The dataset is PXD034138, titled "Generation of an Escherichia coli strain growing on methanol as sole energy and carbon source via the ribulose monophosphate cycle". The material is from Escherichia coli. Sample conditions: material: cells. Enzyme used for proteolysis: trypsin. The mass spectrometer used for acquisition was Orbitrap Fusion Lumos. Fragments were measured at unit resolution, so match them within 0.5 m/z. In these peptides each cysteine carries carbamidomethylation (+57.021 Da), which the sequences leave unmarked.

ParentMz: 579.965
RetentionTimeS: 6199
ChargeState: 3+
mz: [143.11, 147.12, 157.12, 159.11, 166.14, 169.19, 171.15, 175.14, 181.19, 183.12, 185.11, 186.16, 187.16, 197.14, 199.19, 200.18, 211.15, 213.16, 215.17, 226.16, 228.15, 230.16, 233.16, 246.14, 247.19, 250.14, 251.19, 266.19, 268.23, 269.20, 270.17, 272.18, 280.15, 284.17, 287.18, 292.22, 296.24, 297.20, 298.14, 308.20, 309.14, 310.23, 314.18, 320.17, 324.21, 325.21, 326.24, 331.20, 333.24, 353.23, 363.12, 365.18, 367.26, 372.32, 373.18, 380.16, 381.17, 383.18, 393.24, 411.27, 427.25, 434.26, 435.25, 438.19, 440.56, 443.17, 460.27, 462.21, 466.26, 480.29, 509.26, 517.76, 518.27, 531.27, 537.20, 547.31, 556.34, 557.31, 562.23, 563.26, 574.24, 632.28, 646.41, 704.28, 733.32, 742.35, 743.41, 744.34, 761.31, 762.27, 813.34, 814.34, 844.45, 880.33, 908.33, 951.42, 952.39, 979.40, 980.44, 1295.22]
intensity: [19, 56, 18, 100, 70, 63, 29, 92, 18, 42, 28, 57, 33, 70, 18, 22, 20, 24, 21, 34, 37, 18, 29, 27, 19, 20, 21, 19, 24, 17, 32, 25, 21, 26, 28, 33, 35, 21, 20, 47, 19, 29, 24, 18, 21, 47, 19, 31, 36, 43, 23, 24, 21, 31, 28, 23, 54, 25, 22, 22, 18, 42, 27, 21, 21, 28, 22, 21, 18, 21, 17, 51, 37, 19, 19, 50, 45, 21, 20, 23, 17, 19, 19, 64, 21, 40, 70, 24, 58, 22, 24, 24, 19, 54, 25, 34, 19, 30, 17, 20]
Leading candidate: LFRDGDGFAWIERR
Reliability: secure, 99%
Mods: none | Elemental formula: C79H116N24O21 | Calculated mass: 1736.8747 Da | Protein's organism: Escherichia coli | Order not shown by the fragments: L1-D6, W10-I11
Ion assignments:
mz,ion
157.12,y1-H2O+
159.11,immonium W
166.14,y2++
175.14,y1+
233.16,a2+
314.18,y2-NH3+
331.20,y2+
381.17,b7++
443.17,y3-NH3+
460.27,y3+
517.76,y8++
704.28,b6+ or b12++
761.31,b7+
762.27,b7+ 13C
813.34,y13++ or y6-NH3+
908.33,b8+
979.40,b9+
980.44,b9+ 13C